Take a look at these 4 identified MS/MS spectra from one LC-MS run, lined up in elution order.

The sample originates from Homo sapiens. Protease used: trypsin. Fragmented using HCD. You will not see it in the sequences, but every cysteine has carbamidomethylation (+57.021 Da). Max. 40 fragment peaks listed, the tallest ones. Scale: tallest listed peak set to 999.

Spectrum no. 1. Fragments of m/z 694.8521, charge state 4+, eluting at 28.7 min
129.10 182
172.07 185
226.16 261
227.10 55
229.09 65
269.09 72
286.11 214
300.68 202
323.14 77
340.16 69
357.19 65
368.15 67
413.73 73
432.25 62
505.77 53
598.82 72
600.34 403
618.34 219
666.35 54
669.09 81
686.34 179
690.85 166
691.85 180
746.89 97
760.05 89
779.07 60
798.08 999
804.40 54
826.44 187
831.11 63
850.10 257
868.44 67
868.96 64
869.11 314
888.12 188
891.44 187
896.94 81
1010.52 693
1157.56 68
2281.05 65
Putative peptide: NGGGVGGGELDKKDQEPKPSPEPAAVSR (confident)
Fragment assignments:
| m/z | ion |
|---|---|
| 172.07 | b(2) |
| 226.16 | int. PK |
| 227.10 | int. EP |
| 229.09 | b(3) |
| 269.09 | b(4)-NH3 |
| 286.11 | b(4) |
| 300.68 | y(6)^2 |
| 368.15 | b(5)-NH3 |
| 413.73 | y(8)^2 |
| 432.25 | y(4) |
| 505.77 | y(10)^2 |
| 600.34 | y(6) |
| 618.34 | y(12)^2 |
| 666.35 | y(27)^4 |
| 746.89 | y(14)^2 |
| 760.05 | y(21)^3 |
| 779.07 | y(22)^3 |
| 798.08 | y(23)^3 |
| 804.40 | y(15)^2 |
| 826.44 | y(8) |
| 831.11 | y(24)^3 |
| 850.10 | y(25)^3 |
| 868.44 | y(16)^2 |
| 869.11 | y(26)^3 |
| 888.12 | y(27)^3 |
| 1010.52 | y(10) |

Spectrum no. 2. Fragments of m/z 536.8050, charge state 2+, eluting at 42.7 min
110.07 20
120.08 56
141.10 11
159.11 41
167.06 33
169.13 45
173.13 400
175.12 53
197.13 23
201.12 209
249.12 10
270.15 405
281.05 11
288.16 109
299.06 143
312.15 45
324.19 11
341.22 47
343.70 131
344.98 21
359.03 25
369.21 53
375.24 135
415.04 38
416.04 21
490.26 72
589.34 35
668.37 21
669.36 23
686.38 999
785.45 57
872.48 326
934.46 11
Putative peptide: SLSVPVDLSR (confident)
Fragment assignments:
| m/z | ion |
|---|---|
| 169.13 | int. VP-CO |
| 173.13 | a(2) |
| 175.12 | y(1) |
| 197.13 | int. VP |
| 201.12 | b(2) |
| 270.15 | b(3)-H2O |
| 288.16 | b(3) |
| 312.15 | int. PVD |
| 343.70 | y(6)^2 |
| 369.21 | b(4)-H2O |
| 375.24 | y(3) |
| 490.26 | y(4) |
| 589.34 | y(5) |
| 668.37 | y(6)-H2O |
| 669.36 | y(6)-NH3 |
| 686.38 | y(6) |
| 785.45 | y(7) |
| 872.48 | y(8) |

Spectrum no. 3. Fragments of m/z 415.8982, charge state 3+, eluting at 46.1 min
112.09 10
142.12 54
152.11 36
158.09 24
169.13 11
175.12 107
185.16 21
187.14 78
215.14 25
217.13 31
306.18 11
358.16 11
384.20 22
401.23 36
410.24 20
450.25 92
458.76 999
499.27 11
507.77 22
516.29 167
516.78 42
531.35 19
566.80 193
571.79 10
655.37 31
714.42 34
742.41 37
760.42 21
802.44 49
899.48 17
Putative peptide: LTDPFRPMLR (confident)
Fragment assignments:
| m/z | ion |
|---|---|
| 112.09 | immonium R-NH3 |
| 158.09 | y(1)-NH3 |
| 175.12 | y(1) |
| 187.14 | a(2) |
| 215.14 | b(2) |
| 306.18 | y(7)^3 |
| 401.23 | int. PFR |
| 410.24 | y(6)^2 |
| 450.25 | y(7)-NH3^2 |
| 458.76 | y(7)^2 |
| 499.27 | y(4)-NH3 |
| 507.77 | y(8)-NH3^2 |
| 566.80 | y(9)^2 |
| 655.37 | y(5)-NH3 |
| 802.44 | y(6)-NH3 |

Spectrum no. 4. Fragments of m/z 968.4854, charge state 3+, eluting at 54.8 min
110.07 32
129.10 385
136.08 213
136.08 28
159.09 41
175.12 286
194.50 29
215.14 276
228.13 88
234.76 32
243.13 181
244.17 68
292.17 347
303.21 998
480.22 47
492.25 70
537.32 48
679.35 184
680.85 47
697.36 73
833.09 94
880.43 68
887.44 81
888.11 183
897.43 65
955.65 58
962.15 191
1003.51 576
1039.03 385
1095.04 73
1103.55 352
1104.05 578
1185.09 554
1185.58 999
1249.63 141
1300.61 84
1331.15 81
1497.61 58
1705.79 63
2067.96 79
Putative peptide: EIYKYEAPWTVYAMNWSVRPDKR selected as M+1 (fairly confident)
Fragment assignments:
| m/z | ion |
|---|---|
| 136.08 | immonium Y |
| 159.09 | immonium W |
| 175.12 | y(1) |
| 215.14 | a(2) |
| 243.13 | b(2) |
| 292.17 | int. YK |
| 303.21 | y(2) |
| 492.25 | int. KYEA |
| 679.35 | b(5)-H2O |
| 697.36 | b(5) |
| 833.09 | y(20)^3 |
| 887.44 | y(21)^3 |
| 897.43 | b(7) |
| 962.15 | precursor-H2O^3 |
| 1003.51 | y(16)^2 |
| 1039.03 | y(17)^2 |
| 1095.04 | y(18)-NH3^2 |
| 1103.55 | y(18)^2 |
| 1104.05 | y(18)^2 M+1 |
| 1185.09 | y(19)^2 |
| 1185.58 | b(19)-H2O^2 |
| 1300.61 | b(21)^2 |